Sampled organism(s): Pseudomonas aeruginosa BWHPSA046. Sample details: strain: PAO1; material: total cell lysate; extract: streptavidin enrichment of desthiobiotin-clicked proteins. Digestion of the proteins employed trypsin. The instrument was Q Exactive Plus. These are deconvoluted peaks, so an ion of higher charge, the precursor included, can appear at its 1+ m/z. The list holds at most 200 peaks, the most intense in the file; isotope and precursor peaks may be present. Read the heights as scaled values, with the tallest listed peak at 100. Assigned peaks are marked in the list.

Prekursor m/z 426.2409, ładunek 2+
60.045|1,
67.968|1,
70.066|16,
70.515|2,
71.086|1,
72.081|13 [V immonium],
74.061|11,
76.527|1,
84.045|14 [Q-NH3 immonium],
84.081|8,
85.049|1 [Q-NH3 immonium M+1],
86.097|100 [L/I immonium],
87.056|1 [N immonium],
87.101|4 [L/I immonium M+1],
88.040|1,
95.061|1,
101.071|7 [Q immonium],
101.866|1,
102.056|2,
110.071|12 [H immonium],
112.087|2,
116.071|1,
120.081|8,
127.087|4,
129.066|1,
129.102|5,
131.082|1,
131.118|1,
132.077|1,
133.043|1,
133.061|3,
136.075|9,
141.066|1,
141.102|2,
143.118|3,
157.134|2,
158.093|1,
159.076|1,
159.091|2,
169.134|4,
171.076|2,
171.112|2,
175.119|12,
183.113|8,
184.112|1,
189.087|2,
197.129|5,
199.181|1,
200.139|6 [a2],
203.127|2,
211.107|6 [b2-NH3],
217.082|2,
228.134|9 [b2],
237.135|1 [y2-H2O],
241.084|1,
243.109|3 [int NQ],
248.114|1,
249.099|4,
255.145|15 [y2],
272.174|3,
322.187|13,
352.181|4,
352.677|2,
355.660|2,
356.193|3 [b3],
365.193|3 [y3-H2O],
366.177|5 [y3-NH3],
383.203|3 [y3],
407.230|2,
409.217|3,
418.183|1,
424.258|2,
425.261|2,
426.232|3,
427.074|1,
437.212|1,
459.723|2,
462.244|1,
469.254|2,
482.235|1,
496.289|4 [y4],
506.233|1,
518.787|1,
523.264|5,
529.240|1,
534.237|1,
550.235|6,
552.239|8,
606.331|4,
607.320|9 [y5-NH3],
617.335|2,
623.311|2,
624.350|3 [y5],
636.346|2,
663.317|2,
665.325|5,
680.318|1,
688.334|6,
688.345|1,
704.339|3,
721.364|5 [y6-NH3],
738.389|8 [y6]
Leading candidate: LNQLQHV
Confidence: 98%
Elemental formula: C37H62N12O11 | Calculated monoisotopic mass: 850.4661 Da | Error: +1.3 ppm | Bond coverage: 5 of 6 | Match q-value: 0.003 | Protein match: Ribosome modulation factor (rmf, A0A241XUC5) | Protein positions: 64-70 | Organism: Pseudomonas aeruginosa | Observed mass: 850.467 Da | Residues whose order the peaks leave open: H6-V7